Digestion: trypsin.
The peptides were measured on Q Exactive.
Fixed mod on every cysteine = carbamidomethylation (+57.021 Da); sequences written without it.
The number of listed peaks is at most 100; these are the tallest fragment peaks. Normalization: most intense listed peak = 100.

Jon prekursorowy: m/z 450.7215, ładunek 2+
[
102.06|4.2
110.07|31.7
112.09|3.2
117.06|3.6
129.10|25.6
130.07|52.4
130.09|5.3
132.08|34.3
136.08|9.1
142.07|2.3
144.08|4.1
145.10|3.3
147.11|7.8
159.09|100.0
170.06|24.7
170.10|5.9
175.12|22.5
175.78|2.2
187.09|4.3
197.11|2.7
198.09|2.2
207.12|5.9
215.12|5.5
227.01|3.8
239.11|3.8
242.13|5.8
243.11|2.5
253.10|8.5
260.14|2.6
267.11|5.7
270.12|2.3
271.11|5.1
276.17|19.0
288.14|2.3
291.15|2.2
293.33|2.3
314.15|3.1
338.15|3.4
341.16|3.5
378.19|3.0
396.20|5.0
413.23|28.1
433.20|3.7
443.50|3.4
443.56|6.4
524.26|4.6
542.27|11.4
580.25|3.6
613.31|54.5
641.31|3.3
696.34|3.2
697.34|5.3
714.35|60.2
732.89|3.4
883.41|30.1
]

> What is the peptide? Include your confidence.
WTAEHTR, 99%

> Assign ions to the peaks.
m/z 102.06: imm E
m/z 110.07: imm H
m/z 112.09: imm R-NH3
m/z 159.09: imm W
m/z 175.12: y1
m/z 239.11: internal HT
m/z 260.14: a2
m/z 267.11: internal EH
m/z 270.12: b2-H2O
m/z 276.17: y2
m/z 288.14: b2
m/z 338.15: internal AEH
m/z 341.16: b3-H2O
m/z 396.20: y3-NH3
m/z 413.23: y3
m/z 524.26: y4-H2O
m/z 542.27: y4
m/z 613.31: y5
m/z 696.34: y6-H2O
m/z 697.34: y6-NH3
m/z 714.35: y6

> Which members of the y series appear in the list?
y1, y2, y3, y4, y5 and y6.

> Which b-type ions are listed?
b2.